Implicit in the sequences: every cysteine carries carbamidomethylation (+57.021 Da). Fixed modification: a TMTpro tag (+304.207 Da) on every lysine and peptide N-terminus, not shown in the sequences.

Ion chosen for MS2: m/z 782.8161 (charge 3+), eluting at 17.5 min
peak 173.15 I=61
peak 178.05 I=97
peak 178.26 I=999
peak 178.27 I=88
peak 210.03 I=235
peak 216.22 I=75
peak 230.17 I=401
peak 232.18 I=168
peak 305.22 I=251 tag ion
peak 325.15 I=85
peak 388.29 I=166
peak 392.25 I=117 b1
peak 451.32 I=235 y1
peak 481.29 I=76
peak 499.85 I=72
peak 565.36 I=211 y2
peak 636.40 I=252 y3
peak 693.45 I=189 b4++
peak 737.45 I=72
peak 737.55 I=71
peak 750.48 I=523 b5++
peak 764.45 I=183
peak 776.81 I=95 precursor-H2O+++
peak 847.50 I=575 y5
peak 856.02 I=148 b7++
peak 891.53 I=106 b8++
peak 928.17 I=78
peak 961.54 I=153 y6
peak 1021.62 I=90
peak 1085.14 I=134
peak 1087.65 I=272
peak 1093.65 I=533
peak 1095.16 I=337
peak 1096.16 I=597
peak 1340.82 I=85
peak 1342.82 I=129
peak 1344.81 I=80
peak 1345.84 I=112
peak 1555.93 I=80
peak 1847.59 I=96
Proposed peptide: SKKENPNANK (0.99)
Modifications: only the fixed ones
Molecular formula: C78[13C]28H180N20[15N]8O29
Theoretical neutral mass: 2345.4173 Da
Error: +3.9 ppm
Intensity explained: 34%
Backbone bonds with an ion: 6 of 9
Protein: Myosin-6 (Myh6, Q02566)
Position in protein: 205-214
Order not fixed by the main ion series: K2-E4, P6-N7

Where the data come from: In terms of species, the sample is from Mus musculus. Sample details: material: heart. Enzymatic digestion was performed using trypsin. Fragmentation by HCD; spectra measured on Orbitrap Fusion Lumos.